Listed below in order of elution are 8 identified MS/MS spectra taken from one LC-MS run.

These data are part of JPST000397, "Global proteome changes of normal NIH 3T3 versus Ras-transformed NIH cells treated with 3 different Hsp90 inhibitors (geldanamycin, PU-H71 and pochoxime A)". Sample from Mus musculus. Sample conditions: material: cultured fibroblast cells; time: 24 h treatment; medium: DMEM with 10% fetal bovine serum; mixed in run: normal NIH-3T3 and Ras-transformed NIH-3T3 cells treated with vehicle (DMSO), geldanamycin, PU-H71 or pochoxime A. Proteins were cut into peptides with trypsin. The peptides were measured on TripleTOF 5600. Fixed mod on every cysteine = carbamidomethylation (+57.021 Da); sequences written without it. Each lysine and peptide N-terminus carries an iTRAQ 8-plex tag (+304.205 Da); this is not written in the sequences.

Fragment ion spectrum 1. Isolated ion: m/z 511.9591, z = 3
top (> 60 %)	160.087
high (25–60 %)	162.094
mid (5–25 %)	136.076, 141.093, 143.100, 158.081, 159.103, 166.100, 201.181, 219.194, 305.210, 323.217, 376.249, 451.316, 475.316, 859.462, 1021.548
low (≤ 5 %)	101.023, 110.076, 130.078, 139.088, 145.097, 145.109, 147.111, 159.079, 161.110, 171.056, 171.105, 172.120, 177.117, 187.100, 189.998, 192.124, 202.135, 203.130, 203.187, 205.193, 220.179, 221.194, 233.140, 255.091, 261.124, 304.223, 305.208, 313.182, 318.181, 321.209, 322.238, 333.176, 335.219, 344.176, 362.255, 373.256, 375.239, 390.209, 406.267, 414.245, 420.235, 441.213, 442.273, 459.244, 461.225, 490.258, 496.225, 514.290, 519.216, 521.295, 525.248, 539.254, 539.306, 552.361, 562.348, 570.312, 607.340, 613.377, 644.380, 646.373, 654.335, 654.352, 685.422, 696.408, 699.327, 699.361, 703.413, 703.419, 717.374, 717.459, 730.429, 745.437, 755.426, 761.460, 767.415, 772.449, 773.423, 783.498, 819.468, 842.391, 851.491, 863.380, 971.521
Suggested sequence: AYDIAGSTK
Chance of being right: 90%
Alternative assignments: n/a
Chemical formula: C54[13C]14H112N16[15N]2O21 | Explained intensity: 12%
Matched peaks: 451.32: y(1) | 552.36: y(2) | 696.41: y(4) | 376.25: b(1) | 539.31: b(2) | 654.34: b(3) | 767.42: b(4) | 521.30: b(2)-H2O | 136.08: imm Y | 305.21: tag ion

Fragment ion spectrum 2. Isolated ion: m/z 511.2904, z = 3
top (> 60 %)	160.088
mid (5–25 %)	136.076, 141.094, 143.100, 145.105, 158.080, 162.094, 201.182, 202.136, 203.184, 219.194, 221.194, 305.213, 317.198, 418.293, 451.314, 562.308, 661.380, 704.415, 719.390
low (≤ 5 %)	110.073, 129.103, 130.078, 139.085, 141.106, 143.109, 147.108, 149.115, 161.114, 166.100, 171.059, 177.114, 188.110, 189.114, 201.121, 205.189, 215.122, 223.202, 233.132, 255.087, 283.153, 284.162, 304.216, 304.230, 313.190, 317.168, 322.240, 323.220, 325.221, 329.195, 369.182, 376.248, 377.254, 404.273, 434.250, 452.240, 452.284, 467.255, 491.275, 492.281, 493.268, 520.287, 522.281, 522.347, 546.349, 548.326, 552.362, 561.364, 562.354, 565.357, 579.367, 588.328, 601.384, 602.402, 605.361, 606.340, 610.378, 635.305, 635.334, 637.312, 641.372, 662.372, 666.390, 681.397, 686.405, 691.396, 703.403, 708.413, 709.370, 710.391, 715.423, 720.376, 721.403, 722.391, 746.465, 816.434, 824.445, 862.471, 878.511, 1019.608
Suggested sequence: LQDYEQK
Chance of being right: 90%
Alternative assignments: n/a
Chemical formula: C54[13C]14H110N16[15N]2O21 | Explained intensity: 15%
Matched peaks: 451.31: y(1) | 579.37: y(2) | 708.41: y(3) | 418.29: b(1) | 546.35: b(2) | 661.38: b(3) | 824.45: b(4) | 561.36: y(2)-H2O | 562.35: y(2)-NH3 | 691.40: y(3)-NH3 | 136.08: imm Y | 305.21: tag ion

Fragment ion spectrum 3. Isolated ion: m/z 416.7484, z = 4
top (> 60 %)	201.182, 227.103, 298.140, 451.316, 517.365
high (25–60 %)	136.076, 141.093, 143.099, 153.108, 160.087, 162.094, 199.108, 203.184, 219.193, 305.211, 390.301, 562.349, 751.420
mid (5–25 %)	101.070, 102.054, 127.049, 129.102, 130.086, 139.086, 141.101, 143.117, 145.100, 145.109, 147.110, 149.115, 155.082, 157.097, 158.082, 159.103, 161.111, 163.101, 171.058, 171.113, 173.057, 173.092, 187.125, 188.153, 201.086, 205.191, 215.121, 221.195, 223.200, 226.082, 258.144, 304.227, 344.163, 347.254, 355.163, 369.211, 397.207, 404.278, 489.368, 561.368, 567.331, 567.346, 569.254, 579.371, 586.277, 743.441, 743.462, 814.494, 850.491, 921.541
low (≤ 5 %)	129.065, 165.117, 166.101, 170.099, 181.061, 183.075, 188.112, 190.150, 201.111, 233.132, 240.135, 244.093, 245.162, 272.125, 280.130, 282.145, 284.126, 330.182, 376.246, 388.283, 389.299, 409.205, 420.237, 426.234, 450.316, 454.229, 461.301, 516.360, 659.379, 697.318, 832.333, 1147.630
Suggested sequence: LVPEAVGDQK
Chance of being right: 98%
Alternative assignments: n/a
Chemical formula: C60[13C]14H126N18[15N]2O22 | Explained intensity: 24%
Matched peaks: 451.32: y(1) | 579.37: y(2) | 751.42: y(4) | 850.49: y(5) | 921.54: y(6) | 1147.63: y(8) | 517.37: b(2) | 743.46: b(4) | 814.49: b(5) | 561.37: y(2)-H2O | 562.35: y(2)-NH3 | 390.30: a(1) | 489.37: a(2) | 101.07: imm Q | 102.05: imm E | 305.21: tag ion

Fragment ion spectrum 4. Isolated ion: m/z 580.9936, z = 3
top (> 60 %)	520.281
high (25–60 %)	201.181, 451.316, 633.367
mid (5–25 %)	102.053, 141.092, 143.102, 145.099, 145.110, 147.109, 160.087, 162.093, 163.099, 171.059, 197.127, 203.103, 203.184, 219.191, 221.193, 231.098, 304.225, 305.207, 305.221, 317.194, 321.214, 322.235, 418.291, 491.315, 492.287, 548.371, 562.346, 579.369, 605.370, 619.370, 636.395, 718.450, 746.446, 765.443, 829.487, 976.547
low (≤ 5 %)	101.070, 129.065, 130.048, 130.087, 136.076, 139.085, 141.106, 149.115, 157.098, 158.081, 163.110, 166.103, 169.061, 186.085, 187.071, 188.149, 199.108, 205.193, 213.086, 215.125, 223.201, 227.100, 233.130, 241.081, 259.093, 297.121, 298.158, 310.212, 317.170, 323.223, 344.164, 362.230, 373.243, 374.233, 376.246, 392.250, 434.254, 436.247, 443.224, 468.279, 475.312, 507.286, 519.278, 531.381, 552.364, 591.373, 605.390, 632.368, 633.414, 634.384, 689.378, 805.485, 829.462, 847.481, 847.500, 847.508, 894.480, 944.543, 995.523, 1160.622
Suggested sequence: YLFTFQGEK
Chance of being right: 90%
Alternative assignments: n/a
Chemical formula: C69[13C]14H125N17[15N]2O21 | Explained intensity: 14%
Matched peaks: 451.32: y(1) | 765.44: y(4) | 507.29: y(6)++ | 1160.62: y(7) | 468.28: b(1) | 829.49: b(4) | 976.55: b(5) | 562.35: y(2)-H2O | 619.37: y(3)-H2O | 101.07: imm Q | 136.08: imm Y

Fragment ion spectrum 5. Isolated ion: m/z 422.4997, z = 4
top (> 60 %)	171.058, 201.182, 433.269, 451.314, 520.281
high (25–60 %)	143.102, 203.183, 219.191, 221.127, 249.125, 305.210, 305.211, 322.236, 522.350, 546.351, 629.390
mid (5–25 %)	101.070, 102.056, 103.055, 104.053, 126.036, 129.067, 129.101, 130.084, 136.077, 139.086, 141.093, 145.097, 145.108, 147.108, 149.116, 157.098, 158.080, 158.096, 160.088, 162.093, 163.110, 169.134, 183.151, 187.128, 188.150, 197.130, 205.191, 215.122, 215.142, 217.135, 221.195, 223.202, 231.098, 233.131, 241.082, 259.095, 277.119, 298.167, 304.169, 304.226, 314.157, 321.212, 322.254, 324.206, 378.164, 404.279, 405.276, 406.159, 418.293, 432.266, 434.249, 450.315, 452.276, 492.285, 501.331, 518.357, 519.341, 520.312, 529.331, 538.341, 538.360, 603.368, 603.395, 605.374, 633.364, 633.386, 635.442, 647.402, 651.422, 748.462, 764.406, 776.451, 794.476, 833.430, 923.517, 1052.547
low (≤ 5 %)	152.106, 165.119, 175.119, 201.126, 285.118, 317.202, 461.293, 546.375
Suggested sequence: QLTFEEIAK
Chance of being right: 99%
Alternative assignments: n/a
Chemical formula: C63[13C]14H127N17[15N]2O22 | Explained intensity: 27%
Matched peaks: 451.31: y(1) | 522.35: y(2) | 635.44: y(3) | 433.27: b(1) | 546.35: b(2) | 647.40: b(3) | 794.48: b(4) | 923.52: b(5) | 1052.55: b(6) | 529.33: b(2)-NH3 | 629.39: b(3)-H2O | 776.45: b(4)-H2O | 405.28: a(1) | 518.36: a(2) | 378.16: internal TFE | 406.16: internal FEE | 101.07: imm Q | 102.06: imm E | 305.21: tag ion

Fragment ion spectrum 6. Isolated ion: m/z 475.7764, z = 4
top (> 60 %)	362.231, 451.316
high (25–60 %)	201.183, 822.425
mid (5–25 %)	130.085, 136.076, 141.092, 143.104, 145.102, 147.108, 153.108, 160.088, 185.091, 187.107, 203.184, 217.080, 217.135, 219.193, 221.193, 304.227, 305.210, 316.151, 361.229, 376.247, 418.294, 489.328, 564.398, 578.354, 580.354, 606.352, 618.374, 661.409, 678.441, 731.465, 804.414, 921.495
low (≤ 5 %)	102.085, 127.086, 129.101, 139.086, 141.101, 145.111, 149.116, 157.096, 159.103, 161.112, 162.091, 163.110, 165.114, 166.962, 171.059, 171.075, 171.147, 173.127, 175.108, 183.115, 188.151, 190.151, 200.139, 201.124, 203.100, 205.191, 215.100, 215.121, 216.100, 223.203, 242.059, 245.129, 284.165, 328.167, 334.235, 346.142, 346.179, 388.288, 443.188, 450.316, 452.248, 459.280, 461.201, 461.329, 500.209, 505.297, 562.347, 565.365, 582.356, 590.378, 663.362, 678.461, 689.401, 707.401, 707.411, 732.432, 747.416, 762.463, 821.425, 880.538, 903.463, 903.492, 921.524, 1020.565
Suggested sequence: GPFTDVVTTNLK
Chance of being right: 99%
Alternative assignments: n/a
Chemical formula: C72[13C]14H142N20[15N]2O25 | Explained intensity: 51%
Matched peaks: 451.32: y(1) | 564.40: y(2) | 678.44: y(3) | 880.54: y(5) | 362.23: b(1) | 459.28: b(2) | 606.35: b(3) | 707.40: b(4) | 822.43: b(5) | 921.50: b(6) | 1020.57: b(7) | 661.41: y(3)-NH3 | 762.46: y(4)-NH3 | 804.41: b(5)-H2O | 903.49: b(6)-H2O | 334.24: a(1) | 578.35: a(3) | 173.13: internal VT-CO | 175.11: internal TT-CO | 185.09: internal TT-H2O | 187.11: internal DV-CO | 201.12: internal VT | 203.10: internal TT | 215.10: internal DV | 217.08: internal TD | 245.13: internal PF | 316.15: internal TDV | 461.20: internal PFTD | 305.21: tag ion

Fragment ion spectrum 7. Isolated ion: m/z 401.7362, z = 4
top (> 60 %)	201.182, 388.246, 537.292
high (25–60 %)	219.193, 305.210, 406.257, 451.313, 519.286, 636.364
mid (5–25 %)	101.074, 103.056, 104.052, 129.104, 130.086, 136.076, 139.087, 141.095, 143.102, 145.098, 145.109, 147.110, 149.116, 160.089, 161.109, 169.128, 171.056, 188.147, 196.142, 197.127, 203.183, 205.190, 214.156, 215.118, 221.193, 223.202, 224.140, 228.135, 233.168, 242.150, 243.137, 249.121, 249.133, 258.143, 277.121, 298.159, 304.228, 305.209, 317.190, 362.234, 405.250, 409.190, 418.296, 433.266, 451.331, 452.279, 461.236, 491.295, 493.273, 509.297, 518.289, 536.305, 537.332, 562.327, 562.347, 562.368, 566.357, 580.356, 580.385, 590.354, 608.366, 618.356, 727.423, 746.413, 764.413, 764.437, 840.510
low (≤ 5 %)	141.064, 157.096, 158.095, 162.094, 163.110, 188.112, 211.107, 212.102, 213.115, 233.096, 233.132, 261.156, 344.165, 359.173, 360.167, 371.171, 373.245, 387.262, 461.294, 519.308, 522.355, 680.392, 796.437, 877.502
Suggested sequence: TMVQLFEK
Chance of being right: 99%
Alternative assignments: n/a
Chemical formula: C59[13C]14H122N16[15N]2O19S | Explained intensity: 33%
Matched peaks: 451.31: y(1) | 580.36: y(2) | 727.42: y(3) | 840.51: y(4) | 406.26: b(1) | 537.29: b(2) | 636.36: b(3) | 764.41: b(4) | 877.50: b(5) | 562.35: y(2)-H2O | 519.29: b(2)-H2O | 618.36: b(3)-H2O | 746.41: b(4)-H2O | 509.30: a(2) | 608.37: a(3) | 359.17: internal MVQ | 104.05: imm M | 305.21: tag ion

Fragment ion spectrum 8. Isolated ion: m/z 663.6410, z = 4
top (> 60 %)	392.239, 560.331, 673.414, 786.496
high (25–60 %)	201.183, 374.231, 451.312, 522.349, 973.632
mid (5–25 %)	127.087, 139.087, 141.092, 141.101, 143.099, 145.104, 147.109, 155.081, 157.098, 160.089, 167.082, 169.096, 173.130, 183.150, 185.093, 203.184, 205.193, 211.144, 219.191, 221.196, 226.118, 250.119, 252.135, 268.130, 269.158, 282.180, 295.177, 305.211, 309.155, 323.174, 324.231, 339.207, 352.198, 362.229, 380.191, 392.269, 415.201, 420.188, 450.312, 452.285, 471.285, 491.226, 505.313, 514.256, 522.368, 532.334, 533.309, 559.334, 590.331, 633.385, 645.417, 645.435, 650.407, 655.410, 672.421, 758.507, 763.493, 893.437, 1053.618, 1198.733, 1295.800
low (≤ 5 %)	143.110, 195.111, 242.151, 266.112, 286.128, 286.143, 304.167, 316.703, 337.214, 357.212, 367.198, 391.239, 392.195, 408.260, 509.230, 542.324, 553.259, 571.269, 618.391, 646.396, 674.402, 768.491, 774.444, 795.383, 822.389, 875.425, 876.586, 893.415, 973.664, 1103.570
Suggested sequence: SPALLPSTVEGPPGAPLLQAK
Chance of being right: 99%
Alternative assignments: n/a
Chemical formula: C107[13C]14H203N29[15N]2O34 | Explained intensity: 59%
Matched peaks: 451.31: y(1) | 522.35: y(2) | 650.41: y(3) | 763.49: y(4) | 876.59: y(5) | 973.63: y(6) | 1198.73: y(9) | 1295.80: y(10) | 392.24: b(1) | 560.33: b(3) | 673.41: b(4) | 786.50: b(5) | 633.39: y(3)-NH3 | 471.29: b(2)-H2O | 542.32: b(3)-H2O | 655.41: b(4)-H2O | 768.49: b(5)-H2O | 1053.62: b(8)-H2O | 532.33: a(3) | 645.42: a(4) | 758.51: a(5) | 127.09: internal GP-CO | 141.10: internal PA-CO | 155.08: internal GP | 169.10: internal PA | 183.15: internal LP-CO | 195.11: internal PP | 211.14: internal LP | 226.12: internal PGA | 252.14: internal GPP | 282.18: internal PAL | 309.16: internal GPPG | 452.29: internal PLLQ | 571.27: internal PSTVEG | 305.21: tag ion